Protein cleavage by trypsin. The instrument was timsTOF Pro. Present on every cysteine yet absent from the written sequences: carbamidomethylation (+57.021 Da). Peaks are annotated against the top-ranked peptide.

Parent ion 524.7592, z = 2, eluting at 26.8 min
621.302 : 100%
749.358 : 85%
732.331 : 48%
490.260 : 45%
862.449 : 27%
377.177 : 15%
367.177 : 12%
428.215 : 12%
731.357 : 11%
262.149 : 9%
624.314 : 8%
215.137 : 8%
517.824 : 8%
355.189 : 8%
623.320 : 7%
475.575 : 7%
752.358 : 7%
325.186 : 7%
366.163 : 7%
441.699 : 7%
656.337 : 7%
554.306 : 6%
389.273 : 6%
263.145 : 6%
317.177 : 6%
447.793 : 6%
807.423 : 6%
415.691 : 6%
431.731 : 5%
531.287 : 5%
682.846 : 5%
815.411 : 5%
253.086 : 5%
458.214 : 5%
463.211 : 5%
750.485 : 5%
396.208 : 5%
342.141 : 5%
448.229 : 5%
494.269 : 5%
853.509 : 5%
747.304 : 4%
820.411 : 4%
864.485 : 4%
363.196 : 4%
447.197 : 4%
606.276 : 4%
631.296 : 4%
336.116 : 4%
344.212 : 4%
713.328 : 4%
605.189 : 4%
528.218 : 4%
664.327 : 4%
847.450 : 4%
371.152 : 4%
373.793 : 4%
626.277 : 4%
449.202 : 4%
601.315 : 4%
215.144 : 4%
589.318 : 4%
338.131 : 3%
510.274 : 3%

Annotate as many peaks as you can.
y2 +SR at 262.149, y3 +D at 377.177, y4 +L at 490.260, y5 +M at 621.302, y6 +Q at 749.358, y7 +L at 862.449, y7++ at 431.731, b4 at 428.215, y6-H2O at 731.357, y6-NH3 at 732.331

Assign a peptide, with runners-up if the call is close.
GELQMLDSR
Match probability: 99%

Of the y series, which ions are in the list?
y2, y3, y4, y5, y6 and y7.

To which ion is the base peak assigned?
You are looking at y5 at m/z 621.302, which corresponds to the last 5 residues (MLDSR), charge 1+.

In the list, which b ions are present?
b4.